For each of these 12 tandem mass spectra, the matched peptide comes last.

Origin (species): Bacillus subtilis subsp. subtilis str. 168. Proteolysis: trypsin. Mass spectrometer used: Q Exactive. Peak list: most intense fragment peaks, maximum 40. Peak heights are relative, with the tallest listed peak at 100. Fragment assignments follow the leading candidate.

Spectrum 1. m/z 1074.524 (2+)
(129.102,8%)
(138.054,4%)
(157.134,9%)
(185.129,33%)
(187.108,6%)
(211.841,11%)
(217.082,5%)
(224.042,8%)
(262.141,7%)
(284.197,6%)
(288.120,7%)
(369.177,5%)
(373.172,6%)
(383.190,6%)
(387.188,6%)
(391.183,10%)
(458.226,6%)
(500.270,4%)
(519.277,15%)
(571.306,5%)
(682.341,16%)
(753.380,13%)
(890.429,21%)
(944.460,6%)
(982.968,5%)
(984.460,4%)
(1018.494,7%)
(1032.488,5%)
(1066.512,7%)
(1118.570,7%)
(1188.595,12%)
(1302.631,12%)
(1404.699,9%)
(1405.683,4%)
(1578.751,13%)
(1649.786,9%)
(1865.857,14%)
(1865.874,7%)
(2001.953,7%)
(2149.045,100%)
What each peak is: 262.141 [y2] | 391.183 [y3] | 519.277 [y4] | 682.341 [y5] | 753.380 [y6] | 890.429 [y7] | 1018.494 [y8] | 1188.595 [y10] | 1302.631 [y11] | 185.129 [b2] | 284.197 [b3] | 500.270 [b5] | 571.306 [b6] | 2001.953 [b18] | 129.102 [y1-18] | 373.172 [y3-18] | 157.134 [a2] | 187.108 [int VS] | 217.082 [int SE] | 288.120 [int SEA] | 387.188 [int AVSE]
Plausible peptides:
  IAVSEAC[+71.0371]TNAVQHAYKEDK (good)
Measured neutral mass: 2147.033 Da

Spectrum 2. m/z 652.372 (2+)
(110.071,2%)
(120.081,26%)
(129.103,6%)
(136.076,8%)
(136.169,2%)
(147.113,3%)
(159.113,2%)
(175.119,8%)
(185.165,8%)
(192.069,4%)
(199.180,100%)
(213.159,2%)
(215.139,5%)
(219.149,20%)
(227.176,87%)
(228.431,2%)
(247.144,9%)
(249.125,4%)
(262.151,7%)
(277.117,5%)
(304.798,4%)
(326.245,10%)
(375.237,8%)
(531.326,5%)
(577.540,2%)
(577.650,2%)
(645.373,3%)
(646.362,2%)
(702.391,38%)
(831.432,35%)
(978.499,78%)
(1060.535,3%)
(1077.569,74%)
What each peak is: 175.119 [y1] | 262.151 [y2] | 375.237 [y3] | 531.326 [y5] | 645.373 [y6] | 702.391 [y7] | 831.432 [y8] | 978.499 [y9] | 1077.569 [y10] | 227.176 [b2] | 326.245 [b3] | 1060.535 [y10-17] | 199.180 [a2] | 185.165 [int IV-28] | 213.159 [int IV] | 219.149 [int VF-28] | 247.144 [int VF] | 249.125 [int FE-28] | 277.117 [int FE] | 120.081 [Imm-F]
Plausible peptides:
  LIVFEGNGVISR (firm)
Monoisotopic mass: 1302.7296 Da
Measured neutral mass: 1302.729 Da
Stretches of unproven order: G8-V9

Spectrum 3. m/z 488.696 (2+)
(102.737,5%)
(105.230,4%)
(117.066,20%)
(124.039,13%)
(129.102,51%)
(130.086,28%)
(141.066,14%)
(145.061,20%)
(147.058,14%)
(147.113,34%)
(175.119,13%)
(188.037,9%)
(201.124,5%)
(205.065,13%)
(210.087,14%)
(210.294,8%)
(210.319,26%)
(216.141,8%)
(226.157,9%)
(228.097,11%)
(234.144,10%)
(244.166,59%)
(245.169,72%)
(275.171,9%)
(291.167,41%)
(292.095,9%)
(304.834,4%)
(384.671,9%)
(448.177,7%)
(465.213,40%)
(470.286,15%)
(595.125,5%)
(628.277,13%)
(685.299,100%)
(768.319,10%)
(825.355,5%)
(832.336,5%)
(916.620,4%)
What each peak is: 147.113 [y1] | 234.144 [y2] | 291.167 [y3] | 465.213 [y4] | 628.277 [y5] | 685.299 [y6] | 832.336 [y7] | 145.061 [b2] | 292.095 [b3] | 129.102 [y1-18] | 130.086 [y1-17] | 825.355 [y8-64] | 228.097 [b3-64] | 117.066 [a2] | 205.065 [int GM[+15.9949]]
Plausible peptides:
  SGM[+15.9949]GYC[+71.0371]GSK (good)
Measured neutral mass: 975.377 Da

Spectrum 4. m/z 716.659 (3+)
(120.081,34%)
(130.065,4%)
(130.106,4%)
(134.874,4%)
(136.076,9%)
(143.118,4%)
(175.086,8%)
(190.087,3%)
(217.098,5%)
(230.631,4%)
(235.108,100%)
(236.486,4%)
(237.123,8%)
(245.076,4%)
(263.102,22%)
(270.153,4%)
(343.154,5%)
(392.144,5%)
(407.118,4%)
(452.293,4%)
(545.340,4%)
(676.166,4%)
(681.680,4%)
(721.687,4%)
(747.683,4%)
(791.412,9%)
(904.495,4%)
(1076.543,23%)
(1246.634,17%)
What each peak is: 545.340 [y4] | 791.412 [y6] | 904.495 [y7] | 1076.543 [y9] | 1246.634 [y11] | 263.102 [b2] | 392.144 [b3] | 235.108 [a2] | 245.076 [int ED] | 120.081 [Imm-F] | 136.076 [Imm-Y]
Plausible peptides:
  DFEDMTYGLGDLMDELRK (good)
Monoisotopic mass: 2146.9551 Da
Measured neutral mass: 2146.955 Da
Stretches of unproven order: D1-F2, D4-Y7, G8-L9, G10-D11, M13-D14, E15-K18

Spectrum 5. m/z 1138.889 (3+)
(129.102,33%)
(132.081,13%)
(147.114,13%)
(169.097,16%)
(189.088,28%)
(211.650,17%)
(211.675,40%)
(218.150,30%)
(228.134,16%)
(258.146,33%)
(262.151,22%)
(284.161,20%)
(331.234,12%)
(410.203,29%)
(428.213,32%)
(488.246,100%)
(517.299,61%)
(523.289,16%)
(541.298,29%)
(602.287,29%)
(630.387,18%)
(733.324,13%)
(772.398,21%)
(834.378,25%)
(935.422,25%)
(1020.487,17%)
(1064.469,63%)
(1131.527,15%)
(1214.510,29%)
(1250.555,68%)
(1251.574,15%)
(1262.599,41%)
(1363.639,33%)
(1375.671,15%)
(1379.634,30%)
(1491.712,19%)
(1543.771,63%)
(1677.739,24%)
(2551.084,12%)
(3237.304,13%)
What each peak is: 147.114 [y1] | 218.150 [y2] | 331.234 [y3] | 517.299 [y5] | 630.387 [y6] | 1020.487 [y9] | 1262.599 [y11] | 1375.671 [y12] | 1543.771 [y14] | 772.398 [y14(2+)] | 189.088 [b2] | 129.102 [y1-18] | 1131.527 [y10-17] | 284.161 [b3-18] | 428.213 [b5-18] | 541.298 [b6-18] | 1363.639 [b13-17] | 258.146 [int SLG]
Plausible peptides:
  TSLGSIVC[+71.0371]TGDFKFDQTPALNQTC[+71.0371]DIGEIAK (good)
Measured neutral mass: 3413.645 Da

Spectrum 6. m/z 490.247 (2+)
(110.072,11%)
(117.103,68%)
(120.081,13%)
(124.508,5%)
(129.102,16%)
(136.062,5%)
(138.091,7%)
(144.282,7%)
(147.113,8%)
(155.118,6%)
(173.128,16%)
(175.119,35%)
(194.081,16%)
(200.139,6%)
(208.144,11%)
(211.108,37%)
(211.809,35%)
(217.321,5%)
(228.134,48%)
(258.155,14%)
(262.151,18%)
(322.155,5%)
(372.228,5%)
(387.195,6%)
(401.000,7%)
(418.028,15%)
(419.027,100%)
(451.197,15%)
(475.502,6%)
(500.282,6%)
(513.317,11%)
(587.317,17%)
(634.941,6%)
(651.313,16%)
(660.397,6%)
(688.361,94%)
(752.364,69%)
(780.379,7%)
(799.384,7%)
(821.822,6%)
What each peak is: 175.119 [y1] | 322.155 [y2] | 451.197 [y3] | 651.313 [y5] | 752.364 [y6] | 228.134 [b2] | 258.155 [y2-64] | 500.282 [y4-64] | 587.317 [y5-64] | 688.361 [y6-64] | 211.108 [b2-17] | 200.139 [a2]
Plausible peptides:
  VQTSIEM[Oxidation]R (firm)
Monoisotopic mass: 978.4804 Da
Measured neutral mass: 978.479 Da
Stretches of unproven order: V1-Q2, S4-I5

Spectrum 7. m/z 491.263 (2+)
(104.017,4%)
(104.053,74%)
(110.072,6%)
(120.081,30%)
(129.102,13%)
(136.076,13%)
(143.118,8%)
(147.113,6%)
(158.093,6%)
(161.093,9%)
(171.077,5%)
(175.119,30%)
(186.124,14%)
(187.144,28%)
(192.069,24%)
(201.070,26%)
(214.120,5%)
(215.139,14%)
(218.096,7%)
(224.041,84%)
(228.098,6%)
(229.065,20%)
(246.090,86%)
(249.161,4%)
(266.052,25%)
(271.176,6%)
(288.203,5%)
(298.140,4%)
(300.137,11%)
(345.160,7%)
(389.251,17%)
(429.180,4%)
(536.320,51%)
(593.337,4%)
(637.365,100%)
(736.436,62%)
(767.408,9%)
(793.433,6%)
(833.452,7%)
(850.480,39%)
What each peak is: 175.119 [y1] | 288.203 [y2] | 389.251 [y3] | 536.320 [y4] | 637.365 [y5] | 736.436 [y6] | 850.480 [y7] | 246.090 [b2] | 345.160 [b3] | 158.093 [y1-17] | 271.176 [y2-17] | 833.452 [y7-17] | 229.065 [b2-17] | 429.180 [b4-17] | 218.096 [a2] | 186.124 [int NV-28] | 187.144 [int TL-28] | 214.120 [int NV] | 215.139 [int TL] | 104.053 [Imm-M] | 120.081 [Imm-F]
Plausible peptides:
  MNVTFTLR (firm)
Monoisotopic mass: 980.5113 Da
Measured neutral mass: 980.511 Da
Stretches of unproven order: none

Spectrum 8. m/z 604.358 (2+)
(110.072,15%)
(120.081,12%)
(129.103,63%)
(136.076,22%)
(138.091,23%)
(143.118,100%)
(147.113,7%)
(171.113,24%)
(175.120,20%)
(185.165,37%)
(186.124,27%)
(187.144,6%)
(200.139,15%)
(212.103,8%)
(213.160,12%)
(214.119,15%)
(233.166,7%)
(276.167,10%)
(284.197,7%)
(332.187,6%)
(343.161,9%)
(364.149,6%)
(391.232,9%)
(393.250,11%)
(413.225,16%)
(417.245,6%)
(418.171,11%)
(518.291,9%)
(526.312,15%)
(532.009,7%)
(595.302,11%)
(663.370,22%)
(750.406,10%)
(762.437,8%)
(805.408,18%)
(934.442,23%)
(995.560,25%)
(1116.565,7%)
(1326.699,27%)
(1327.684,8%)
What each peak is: 147.113 [y1] | 391.232 [y3] | 995.560 [y8] | 213.160 [b2] | 129.103 [y1-18] | 185.165 [a2] | 120.081 [Imm-F]
Plausible peptides:
  IVSEFIKPFK (good)
Monoisotopic mass: 1206.7012 Da
Measured neutral mass: 1206.701 Da
Stretches of unproven order: I1-V2, S3-K7, P8-F9

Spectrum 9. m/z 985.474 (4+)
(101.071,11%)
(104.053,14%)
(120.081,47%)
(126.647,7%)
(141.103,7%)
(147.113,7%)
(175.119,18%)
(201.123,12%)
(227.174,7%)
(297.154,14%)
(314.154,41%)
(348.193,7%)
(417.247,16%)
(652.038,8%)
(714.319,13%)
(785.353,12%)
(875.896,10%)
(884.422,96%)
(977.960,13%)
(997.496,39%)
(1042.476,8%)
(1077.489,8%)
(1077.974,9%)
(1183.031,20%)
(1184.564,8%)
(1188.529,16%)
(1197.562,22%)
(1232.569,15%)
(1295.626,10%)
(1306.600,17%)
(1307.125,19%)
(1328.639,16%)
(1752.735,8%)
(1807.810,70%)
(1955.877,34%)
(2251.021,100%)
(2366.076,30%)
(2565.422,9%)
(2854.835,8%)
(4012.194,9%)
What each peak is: 175.119 [y1] | 417.247 [y3] | 1295.626 [y10] | 875.896 [y14(2+)] | 1807.810 [y15] | 977.960 [y16(2+)] | 1077.489 [y18(2+)] | 2251.021 [y19] | 1183.031 [y20(2+)] | 1232.569 [y21(2+)] | 714.319 [b6] | 785.353 [b7] | 884.422 [b8] | 997.496 [b9] | 1328.639 [b12] | 1197.562 [b11-18] | 201.123 [int SI] | 297.154 [int PAQ] | 101.071 [Imm-Q] | 104.053 [Imm-M] | 120.081 [Imm-F]
Plausible peptides:
  ARQENDAVIMSIFVNPAQFGPNEDFEAYPRDIER (good)
Monoisotopic mass: 3937.8694 Da
Measured neutral mass: 3937.867 Da
Stretches of unproven order: A1-D6, M10-I12, A17-Q18, P21-D24, F25-D31, I32-E33

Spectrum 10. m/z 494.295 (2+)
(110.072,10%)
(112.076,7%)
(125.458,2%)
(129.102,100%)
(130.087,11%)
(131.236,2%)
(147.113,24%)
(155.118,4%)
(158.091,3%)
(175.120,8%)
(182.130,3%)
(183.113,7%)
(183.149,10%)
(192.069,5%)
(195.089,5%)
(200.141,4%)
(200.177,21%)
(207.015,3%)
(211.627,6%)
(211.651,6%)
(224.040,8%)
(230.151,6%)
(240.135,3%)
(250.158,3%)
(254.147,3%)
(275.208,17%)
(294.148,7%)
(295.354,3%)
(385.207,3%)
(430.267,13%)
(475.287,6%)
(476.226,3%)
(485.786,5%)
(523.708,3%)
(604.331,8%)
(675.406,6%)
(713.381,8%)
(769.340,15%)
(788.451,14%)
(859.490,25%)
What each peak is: 147.113 [y1] | 275.208 [y2] | 475.287 [y4] | 604.331 [y5] | 788.451 [y7] | 859.490 [y8] | 200.141 [b2] | 713.381 [b7] | 129.102 [y1-18] | 130.087 [y1-17] | 182.130 [b2-18] | 183.113 [b2-17] | 254.147 [b3-17] | 485.786 [precursor-17(2+)] | 385.207 [int AAIE]
Plausible peptides:
  KAAIEAEKK (firm)
Monoisotopic mass: 986.5760 Da
Measured neutral mass: 986.575 Da
Stretches of unproven order: A3-I4, A6-E7

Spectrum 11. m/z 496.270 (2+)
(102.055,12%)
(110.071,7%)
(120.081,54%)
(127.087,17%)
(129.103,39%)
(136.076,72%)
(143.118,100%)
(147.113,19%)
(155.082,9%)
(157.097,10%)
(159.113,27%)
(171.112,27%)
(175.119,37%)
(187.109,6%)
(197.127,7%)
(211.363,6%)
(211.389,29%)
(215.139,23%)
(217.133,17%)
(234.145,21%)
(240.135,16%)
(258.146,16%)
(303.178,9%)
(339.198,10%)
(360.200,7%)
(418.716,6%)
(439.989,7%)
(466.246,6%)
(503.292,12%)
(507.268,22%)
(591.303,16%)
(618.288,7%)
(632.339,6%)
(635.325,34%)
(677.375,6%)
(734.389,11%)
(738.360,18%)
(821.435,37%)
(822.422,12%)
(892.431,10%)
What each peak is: 175.119 [y1] | 360.200 [y3] | 507.268 [y4] | 635.325 [y5] | 734.389 [y6] | 821.435 [y7] | 171.112 [b2] | 258.146 [b3] | 632.339 [b6] | 618.288 [y5-17] | 240.135 [b3-18] | 339.198 [b4-18] | 143.118 [a2] | 159.113 [int SV-28] | 187.109 [int SV] | 120.081 [Imm-F]
Plausible peptides:
  GISVQFANR (firm)
Monoisotopic mass: 990.5247 Da
Measured neutral mass: 990.525 Da
Stretches of unproven order: G1-I2, A7-N8

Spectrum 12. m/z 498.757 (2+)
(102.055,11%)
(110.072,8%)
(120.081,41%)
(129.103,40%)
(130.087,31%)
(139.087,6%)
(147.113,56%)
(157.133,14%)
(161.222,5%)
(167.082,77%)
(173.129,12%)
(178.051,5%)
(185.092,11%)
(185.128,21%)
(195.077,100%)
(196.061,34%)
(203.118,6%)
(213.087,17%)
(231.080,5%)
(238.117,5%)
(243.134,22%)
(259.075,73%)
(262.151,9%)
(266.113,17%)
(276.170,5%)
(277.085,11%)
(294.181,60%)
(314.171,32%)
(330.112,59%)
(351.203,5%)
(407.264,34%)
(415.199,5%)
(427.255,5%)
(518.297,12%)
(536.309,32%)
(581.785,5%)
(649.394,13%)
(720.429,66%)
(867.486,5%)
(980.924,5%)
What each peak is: 147.113 [y1] | 294.181 [y2] | 407.264 [y3] | 536.309 [y4] | 649.394 [y5] | 720.429 [y6] | 277.085 [b2] | 129.103 [y1-18] | 130.087 [y1-17] | 276.170 [y2-18] | 518.297 [y4-18] | 213.087 [b2-64] | 259.075 [b2-18] | 330.112 [b3-18] | 102.055 [a1] | 157.133 [int AL-28] | 185.128 [int AL] | 243.134 [int LE] | 314.171 [int ALE] | 427.255 [int ALEL] | 120.081 [Imm-F]
Plausible peptides:
  EM[Oxidation]ALELFK (good)
Monoisotopic mass: 995.4998 Da
Measured neutral mass: 995.499 Da
Stretches of unproven order: E1-M2